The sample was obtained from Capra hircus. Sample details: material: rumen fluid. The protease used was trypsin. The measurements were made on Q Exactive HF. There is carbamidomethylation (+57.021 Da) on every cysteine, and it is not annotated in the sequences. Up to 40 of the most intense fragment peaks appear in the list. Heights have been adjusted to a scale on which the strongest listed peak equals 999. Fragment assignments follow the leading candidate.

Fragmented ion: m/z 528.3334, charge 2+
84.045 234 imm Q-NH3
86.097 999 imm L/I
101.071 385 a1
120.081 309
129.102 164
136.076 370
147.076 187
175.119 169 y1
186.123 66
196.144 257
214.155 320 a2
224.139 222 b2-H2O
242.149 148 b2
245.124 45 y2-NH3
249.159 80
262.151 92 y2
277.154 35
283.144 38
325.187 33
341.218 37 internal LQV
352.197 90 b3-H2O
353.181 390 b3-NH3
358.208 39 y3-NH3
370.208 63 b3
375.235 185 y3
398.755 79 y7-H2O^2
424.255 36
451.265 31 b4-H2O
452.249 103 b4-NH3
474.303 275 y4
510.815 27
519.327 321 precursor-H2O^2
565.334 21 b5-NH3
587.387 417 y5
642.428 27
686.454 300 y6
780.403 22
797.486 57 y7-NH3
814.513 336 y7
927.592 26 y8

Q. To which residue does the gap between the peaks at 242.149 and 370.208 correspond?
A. Spacing 128.059 -> glutamine (Q), residue mass 128.059.

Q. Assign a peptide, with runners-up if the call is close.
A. QLQVLVLSR (confidence 99%)